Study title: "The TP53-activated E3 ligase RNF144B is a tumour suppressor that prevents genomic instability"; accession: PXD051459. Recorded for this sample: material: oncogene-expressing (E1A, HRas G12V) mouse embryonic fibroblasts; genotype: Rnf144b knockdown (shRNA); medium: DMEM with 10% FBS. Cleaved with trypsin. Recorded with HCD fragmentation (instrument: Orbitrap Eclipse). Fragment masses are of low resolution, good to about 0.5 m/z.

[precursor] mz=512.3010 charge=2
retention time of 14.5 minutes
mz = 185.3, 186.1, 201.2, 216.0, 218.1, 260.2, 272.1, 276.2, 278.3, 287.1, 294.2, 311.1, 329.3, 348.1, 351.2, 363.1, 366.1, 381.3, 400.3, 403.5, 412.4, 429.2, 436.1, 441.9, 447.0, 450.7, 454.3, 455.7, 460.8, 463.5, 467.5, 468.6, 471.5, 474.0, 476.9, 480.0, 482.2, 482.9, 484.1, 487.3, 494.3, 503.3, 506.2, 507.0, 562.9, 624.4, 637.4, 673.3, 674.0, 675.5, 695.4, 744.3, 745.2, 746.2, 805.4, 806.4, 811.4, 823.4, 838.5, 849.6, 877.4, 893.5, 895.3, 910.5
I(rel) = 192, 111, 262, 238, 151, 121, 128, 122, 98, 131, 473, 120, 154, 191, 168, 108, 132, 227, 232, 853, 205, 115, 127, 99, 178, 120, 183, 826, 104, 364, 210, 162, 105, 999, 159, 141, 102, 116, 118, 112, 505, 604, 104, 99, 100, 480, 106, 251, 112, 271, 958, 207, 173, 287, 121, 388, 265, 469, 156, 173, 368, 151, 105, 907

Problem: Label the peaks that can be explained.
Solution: {"y(2)+ +AK": 218.1, "y(4)+ +HV": 454.3, "y(6)+ +LG": 624.4, "y(7)+ +A": 695.4, "y(8)+ +Q": 823.4, "y(8)++": 412.4, "y(9)+ +S": 910.5, "y(9)++": 455.7, "b(2)+ +IS": 201.2, "b(3)+ +Q": 329.3, "b(4)+ +A": 400.3, "b(8)+": 806.4, "b(9)+ +A": 877.4, "y(5)-NH3+": 494.3, "y(9)-NH3+": 893.5, "b(3)-H2O+": 311.1, "p-H2O++": 503.3}

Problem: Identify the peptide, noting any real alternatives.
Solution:
- ISQALGHVAK, probability 99%

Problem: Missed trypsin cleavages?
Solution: It has none.

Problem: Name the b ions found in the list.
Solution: b2, b3, b4, b8 and b9.

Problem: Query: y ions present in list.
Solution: y2, y4, y6, y7, y8 and y9.

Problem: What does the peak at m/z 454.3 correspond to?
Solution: m/z 454.3 is due to y(4)+, that is, the last 4 residues (HVAK), charge 1+.